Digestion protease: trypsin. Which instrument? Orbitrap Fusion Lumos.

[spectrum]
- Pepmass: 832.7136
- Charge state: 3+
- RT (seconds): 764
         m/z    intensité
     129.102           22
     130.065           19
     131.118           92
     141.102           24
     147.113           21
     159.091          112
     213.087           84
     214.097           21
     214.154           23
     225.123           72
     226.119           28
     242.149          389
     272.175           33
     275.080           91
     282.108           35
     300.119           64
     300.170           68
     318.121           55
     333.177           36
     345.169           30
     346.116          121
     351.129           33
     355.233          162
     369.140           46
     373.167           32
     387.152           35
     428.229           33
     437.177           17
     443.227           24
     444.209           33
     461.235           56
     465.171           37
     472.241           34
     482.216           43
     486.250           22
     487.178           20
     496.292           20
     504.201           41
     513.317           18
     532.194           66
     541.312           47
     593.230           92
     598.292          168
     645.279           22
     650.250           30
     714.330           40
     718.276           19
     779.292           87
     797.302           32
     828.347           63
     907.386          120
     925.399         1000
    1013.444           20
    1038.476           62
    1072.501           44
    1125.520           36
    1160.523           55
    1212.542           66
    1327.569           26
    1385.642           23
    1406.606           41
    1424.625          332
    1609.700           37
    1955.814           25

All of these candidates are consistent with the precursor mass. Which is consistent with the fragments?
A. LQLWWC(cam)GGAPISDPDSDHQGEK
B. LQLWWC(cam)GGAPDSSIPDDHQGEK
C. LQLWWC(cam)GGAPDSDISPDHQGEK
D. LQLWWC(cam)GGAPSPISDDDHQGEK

Choice B, LQLWWC(cam)GGAPDSSIPDDHQGEK. Matched b and y ions by option: 12 for A, 17 for B, 14 for C and 13 for D.

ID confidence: near certain, 99%
Labelled peaks:
* 147.113 = y1
* 333.177 = y3
* 461.235 = y4
* 598.292 = y5
* 828.347 = y7
* 925.399 = y8
* 1038.476 = y9
* 1125.520 = y10
* 1212.542 = y11
* 1327.569 = y12
* 1424.625 = y13
* 1609.700 = y16
* 1955.814 = y18
* 242.149 = b2
* 355.233 = b3
* 541.312 = b4
* 1072.501 = b9
* 129.102 = y1-H2O
* 443.227 = y4-H2O
* 444.209 = y4-NH3
* 907.386 = y8-H2O
* 1406.606 = y13-H2O
* 225.123 = b2-NH3
* 214.154 = a2
* 513.317 = a4
* 213.087 = int PD
* 226.119 = int GAP
* 272.175 = int LW-CO
* 275.080 = int C(cam)GG
* 282.108 = int PDS-H2O
* 300.119 = int PDS
* 300.170 = int LW
* 345.169 = int WW-CO
* 346.116 = int C(cam)GGA
* 373.167 = int WW
* 387.152 = int PDSS
* 428.229 = int QLW
* 465.171 = int PDDH
* 486.250 = int LWW
* 593.230 = int PDDHQ
* 650.250 = int PDDHQG
* 159.091 = imm(W)